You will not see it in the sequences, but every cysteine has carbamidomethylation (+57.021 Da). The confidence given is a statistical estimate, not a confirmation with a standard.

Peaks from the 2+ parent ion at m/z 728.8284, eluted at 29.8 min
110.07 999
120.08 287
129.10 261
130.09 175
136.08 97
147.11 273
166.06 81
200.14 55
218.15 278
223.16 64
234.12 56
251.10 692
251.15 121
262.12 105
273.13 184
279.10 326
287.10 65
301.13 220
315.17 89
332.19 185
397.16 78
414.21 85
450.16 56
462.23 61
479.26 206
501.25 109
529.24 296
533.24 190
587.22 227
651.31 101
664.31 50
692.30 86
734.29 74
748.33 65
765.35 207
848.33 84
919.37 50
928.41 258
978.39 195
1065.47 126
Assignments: [(147.11, "y1+"), (218.15, "y2+"), (332.19, "y3+"), (479.26, "y4+"), (651.31, "y6+"), (765.35, "y7+"), (928.41, "y8+"), (1065.47, "y9+"), (533.24, "y9++"), (279.10, "b2+"), (529.24, "b4+"), (692.30, "b5+"), (978.39, "b8+"), (129.10, "y1-H2O+"), (130.09, "y1-NH3+"), (200.14, "y2-H2O+"), (315.17, "y3-NH3+"), (462.23, "y4-NH3+"), (748.33, "y7-NH3+"), (251.10, "a2+"), (501.25, "a4+"), (664.31, "a5+"), (234.12, "internal FN-CO"), (262.12, "internal FN"), (273.13, "internal HY-CO"), (287.10, "internal NGD"), (301.13, "internal HY"), (414.21, "internal YIH"), (450.16, "internal YNGD"), (110.07, "H immonium"), (120.08, "F immonium"), (136.08, "Y immonium")]
Best match: DYIHYNGDFNAK
Match probability: 99%
PTMs: none | Molecular formula: C66H89N17O21 | Matched intensity: 89% | Bond coverage: 9 of 11 | Precursor neutral mass: 1455.642 Da | Order not shown by the fragments: D1-Y2, G7-D8

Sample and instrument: The sample: run type: standard. For these spectra the fragmentation method was HCD. Sample: chemically synthesised peptides.